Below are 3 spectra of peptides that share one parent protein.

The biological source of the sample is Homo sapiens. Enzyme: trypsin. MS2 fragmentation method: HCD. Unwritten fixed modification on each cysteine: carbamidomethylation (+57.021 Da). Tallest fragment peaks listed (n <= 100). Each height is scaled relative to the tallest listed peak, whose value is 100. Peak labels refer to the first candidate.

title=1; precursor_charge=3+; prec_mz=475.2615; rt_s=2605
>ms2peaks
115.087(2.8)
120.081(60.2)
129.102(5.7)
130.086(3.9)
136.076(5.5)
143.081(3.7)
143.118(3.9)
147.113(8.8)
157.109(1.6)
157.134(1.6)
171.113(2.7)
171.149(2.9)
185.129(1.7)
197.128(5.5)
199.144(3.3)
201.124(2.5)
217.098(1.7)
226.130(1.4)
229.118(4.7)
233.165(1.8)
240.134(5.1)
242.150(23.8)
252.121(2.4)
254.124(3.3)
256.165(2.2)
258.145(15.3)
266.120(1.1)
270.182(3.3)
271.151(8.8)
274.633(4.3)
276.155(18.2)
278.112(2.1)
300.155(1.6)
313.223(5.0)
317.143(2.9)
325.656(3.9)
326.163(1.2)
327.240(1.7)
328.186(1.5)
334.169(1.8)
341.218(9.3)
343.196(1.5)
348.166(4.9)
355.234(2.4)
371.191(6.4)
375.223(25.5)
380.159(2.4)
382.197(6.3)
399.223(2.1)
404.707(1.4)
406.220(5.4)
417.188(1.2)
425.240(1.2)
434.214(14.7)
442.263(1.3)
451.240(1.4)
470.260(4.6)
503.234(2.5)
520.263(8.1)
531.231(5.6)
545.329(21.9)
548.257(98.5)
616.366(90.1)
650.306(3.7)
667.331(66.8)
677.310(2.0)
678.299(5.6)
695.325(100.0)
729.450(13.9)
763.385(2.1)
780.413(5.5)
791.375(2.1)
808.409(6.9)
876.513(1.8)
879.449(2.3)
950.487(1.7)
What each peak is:
ion	m/z
b5	695.325
b4	548.257
y6	616.366
a5	667.331
F immonium	120.081
y3	375.223
int AAV	242.150
y5	545.329
y2	276.155
y2-H2O	258.145
b3	434.214
y7	729.450
int AAVV	341.218
y1	147.113
b2	271.151
a4	520.263
b6	808.409
y1-H2O	129.102
b4-NH3	531.231
b5-NH3	678.299
a6	780.413
Y immonium	136.076
a3	406.220
b5++	348.166
int VE	229.118
b4++	274.633
y1-NH3	130.086
int AV-CO	143.118
int AA	143.081
int VV	199.144
b2-NH3	254.124
int AVV	270.182
int VV-CO	171.149
int AA-CO	115.087
int AV	171.113
int VE-CO	201.124
int IAAV	355.234
b7	879.449
int IAA	256.165
int NY	278.112
int AVVE	399.223
b5-H2O	677.310
y8	876.513
int IA	185.129
b8	950.487
int IA-CO	157.134
int VVE	328.186
b6++	404.707
b3-NH3	417.188
b4-NH3++	266.120
Putative IDs:
  RNYNFIAAVVEK, probability 0.99

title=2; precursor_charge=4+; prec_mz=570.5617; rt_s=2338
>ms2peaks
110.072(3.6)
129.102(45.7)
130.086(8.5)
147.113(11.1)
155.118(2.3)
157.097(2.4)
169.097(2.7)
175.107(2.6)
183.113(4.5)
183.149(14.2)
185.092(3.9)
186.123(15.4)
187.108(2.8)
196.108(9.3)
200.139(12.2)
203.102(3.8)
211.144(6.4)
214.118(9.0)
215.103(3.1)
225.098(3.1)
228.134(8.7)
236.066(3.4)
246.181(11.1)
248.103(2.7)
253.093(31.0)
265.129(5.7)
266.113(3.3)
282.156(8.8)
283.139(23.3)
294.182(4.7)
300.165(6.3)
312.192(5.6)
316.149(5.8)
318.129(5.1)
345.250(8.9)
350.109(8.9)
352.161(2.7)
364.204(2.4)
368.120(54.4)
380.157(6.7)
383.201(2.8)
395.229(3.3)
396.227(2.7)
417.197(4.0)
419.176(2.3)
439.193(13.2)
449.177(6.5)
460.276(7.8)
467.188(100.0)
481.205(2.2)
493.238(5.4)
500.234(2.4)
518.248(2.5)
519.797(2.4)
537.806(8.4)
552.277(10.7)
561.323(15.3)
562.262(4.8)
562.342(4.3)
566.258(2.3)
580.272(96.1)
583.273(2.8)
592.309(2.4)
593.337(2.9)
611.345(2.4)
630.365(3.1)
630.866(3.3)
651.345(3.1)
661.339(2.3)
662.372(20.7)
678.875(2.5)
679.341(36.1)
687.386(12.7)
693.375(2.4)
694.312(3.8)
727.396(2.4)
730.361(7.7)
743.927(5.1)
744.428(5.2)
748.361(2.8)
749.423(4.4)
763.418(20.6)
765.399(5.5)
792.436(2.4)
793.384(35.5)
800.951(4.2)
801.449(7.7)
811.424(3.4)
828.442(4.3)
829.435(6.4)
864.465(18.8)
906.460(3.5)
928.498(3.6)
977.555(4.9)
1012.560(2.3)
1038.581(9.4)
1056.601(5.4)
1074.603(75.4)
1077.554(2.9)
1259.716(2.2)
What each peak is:
ion	m/z
b4	467.188
b5	580.272
y10	1074.603
b3	368.120
y1-H2O	129.102
b6	679.341
b7	793.384
b2	253.093
y6	662.372
y7	763.418
y8	864.465
int GK	186.123
y5	561.323
int PI-CO	183.149
a4	439.193
y13++	687.386
int NI-CO	200.139
y1	147.113
y2	246.181
a5	552.277
int VN	214.118
b3-H2O	350.109
y3	345.250
int NI	228.134
y1-NH3	130.086
y10++	537.806
y4	460.276
y15++ isotope	801.449
b4-H2O	449.177
int PI	211.144
int NGK	300.165
int TDV	316.149
int PIT	312.192
y10-H2O	1056.601
y14++ isotope	744.428
int TTD	318.129
y14++	743.927
y9	977.555
b5-H2O	562.262
int PIT-H2O	294.182
y15++	800.951
int TTDV	417.197
int TT-H2O	185.092
int TT	203.102
H immonium	110.072
b8	906.460
y12++ isotope	630.866
y12++	630.365
int DV	215.103
a2	225.098
a6	651.345
y11-NH3++	593.337
int DV-CO	187.108
int HDV	352.161
int TT-CO	175.107
y13-NH3++	678.875
y15-NH3++	792.436
int TTTD	419.176
y12	1259.716
Putative IDs:
  DHDVIVNINGKPITTTTDVVK, probability 0.99

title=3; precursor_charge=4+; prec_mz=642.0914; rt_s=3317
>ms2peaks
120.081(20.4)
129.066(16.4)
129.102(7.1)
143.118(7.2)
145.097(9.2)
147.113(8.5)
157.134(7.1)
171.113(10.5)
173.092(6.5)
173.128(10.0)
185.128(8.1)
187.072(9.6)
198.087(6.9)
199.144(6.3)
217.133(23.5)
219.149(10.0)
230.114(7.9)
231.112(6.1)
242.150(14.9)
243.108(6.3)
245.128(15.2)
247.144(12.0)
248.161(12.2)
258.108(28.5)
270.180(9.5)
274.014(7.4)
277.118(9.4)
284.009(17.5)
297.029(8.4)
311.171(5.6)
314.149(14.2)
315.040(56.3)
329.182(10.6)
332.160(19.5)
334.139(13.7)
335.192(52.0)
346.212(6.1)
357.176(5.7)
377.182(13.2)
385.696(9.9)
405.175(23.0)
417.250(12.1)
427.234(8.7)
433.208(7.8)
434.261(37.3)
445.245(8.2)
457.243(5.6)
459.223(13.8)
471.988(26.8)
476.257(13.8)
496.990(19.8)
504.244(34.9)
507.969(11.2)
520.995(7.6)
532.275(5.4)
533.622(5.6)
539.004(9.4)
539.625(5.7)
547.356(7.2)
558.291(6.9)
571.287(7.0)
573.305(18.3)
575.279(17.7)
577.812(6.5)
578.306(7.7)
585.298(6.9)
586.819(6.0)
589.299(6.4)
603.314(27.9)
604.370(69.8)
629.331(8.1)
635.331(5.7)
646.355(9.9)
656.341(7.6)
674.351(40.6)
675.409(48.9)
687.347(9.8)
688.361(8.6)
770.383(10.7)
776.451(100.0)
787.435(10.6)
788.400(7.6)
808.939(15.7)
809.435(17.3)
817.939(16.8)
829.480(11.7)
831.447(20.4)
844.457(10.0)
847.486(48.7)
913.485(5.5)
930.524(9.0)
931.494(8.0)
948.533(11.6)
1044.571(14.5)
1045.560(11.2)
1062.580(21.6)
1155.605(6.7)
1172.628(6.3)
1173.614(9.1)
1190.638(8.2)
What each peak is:
ion	m/z
y8	776.451
y6	604.370
y3	335.192
y7	675.409
y9	847.486
b7	674.351
y4	434.261
b5	504.244
b3	258.108
b6	603.314
int PF-CO	217.133
b4	405.175
y11	1062.580
F immonium	120.081
int SPF	332.160
int PFSLQ	573.305
y16-NH3++	809.435
y16++	817.939
b2	129.066
y16-H2O++	808.939
int PF	245.128
int LQ	242.150
y11-H2O	1044.571
int SPF-H2O	314.149
int GEF	334.139
a4	377.182
y2	248.161
int FVVA	417.250
int FV	247.144
y9-H2O	829.480
y10	948.533
y11-NH3	1045.560
b8	787.435
int SLQ	329.182
int VA	171.113
b9	844.457
int FV-CO	219.149
a7	646.355
int PFSLQN	687.347
int GE	187.072
int VVA	270.180
int EF	277.118
int TA-CO	145.097
y12-NH3	1173.614
y10-H2O	930.524
y1	147.113
y12	1190.638
int PFSL	445.245
int AL	185.128
b10	931.494
a3	230.114
int GEFV	433.208
b7-H2O	656.341
int VA-CO	143.118
int AL-CO	157.134
y1-H2O	129.102
b6-H2O	585.298
int TA	173.092
int QN	243.108
y12-H2O	1172.628
int VV	199.144
int FVV	346.212
y12-H2O++	586.819
int SLQ-H2O	311.171
int LQNT	457.243
b10-H2O	913.485
Putative IDs:
  AGEFVVALGSPFSLQNTATAGIVSTK, probability 0.99

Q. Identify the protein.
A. Serine protease HTRA4 (HTRA4, P83105).

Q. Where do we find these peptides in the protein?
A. RNYNFIAAVVEK (165-176), AGEFVVALGSPFSLQNTATAGIVSTK (273-298), DHDVIVNINGKPITTTTDVVK (428-448).

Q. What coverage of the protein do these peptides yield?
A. A total of 59 of 476 residues (12%).